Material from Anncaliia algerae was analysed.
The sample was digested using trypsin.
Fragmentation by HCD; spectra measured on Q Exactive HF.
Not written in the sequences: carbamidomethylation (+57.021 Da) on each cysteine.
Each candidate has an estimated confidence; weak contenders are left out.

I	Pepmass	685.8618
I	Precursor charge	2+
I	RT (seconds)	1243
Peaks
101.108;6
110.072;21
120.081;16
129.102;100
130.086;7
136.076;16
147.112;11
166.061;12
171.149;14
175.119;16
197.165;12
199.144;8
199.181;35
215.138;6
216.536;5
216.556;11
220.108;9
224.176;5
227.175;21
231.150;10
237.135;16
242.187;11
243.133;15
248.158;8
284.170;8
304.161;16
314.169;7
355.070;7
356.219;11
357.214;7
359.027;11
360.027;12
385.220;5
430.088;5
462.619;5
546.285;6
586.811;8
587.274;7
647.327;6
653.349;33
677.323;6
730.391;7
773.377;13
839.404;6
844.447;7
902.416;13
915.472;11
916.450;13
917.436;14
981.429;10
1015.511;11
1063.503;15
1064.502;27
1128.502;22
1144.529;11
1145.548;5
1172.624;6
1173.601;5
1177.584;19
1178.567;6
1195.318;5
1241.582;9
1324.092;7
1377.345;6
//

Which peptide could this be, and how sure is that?
ILELESVSDTHK (prob. 99%)

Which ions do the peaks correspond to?
ion	m/z
y1	147.112
y2	284.170
y3	385.220
y5	587.274
y7	773.377
y8	902.416
y9	1015.511
y10	1144.529
b2	227.175
b3	356.219
y1-H2O	129.102
y1-NH3	130.086
a2	199.181
imm K	101.108
imm H	110.072

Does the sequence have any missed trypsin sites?
Count: 0.